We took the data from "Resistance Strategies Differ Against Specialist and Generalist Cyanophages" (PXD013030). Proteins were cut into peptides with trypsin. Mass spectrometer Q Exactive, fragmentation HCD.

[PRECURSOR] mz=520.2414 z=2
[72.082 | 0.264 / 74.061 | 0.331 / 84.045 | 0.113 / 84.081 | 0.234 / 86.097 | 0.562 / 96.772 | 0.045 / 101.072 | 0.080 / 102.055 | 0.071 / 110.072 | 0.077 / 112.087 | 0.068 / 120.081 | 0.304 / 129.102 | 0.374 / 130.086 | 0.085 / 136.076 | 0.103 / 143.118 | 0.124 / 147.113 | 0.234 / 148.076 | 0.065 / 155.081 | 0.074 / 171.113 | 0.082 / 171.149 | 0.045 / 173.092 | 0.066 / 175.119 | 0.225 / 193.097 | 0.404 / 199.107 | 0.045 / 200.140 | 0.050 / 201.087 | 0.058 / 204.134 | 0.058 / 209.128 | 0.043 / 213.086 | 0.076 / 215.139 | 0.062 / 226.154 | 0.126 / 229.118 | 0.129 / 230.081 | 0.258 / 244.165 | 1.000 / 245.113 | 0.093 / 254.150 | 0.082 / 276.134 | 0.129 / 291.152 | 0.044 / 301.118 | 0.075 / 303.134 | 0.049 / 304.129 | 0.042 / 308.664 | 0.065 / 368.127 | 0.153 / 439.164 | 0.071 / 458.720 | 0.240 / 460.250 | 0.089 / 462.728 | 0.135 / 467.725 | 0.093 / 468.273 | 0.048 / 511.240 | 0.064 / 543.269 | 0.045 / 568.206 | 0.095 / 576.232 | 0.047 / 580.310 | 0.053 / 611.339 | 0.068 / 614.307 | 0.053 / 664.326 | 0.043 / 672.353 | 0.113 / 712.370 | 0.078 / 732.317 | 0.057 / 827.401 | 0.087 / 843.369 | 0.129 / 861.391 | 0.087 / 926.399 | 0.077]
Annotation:
147.11 y1 +K
244.17 y2 +P
672.35 y6
368.13 b2 +[Carbamidomethyl]-YM[Oxidation]
439.16 b3 +A
568.21 b4 +E
129.10 y1-H2O
130.09 y1-NH3
226.15 y2-H2O
304.13 b2-CH4SO
732.32 b6-CH4SO
193.10 a1
511.24 parent-H2O++
84.05 immonium E-H2O
84.08 immonium K-NH3
86.10 immonium L/I
102.06 immonium E
136.08 immonium Y
What it could be: {"[Carbamidomethyl]-YM[Oxidation]AEIDPK": "90%"}
Chemical formula: C45H70N10O16S; Calculated monoisotopic mass: 1038.4692 Da; Error: -0.9 ppm; Share of listed intensity explained: 46%; Bond coverage: 5 of 7; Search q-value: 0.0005; Measured neutral mass: 1038.468 Da; Stretches of unproven order: Y1-M2, I5-D6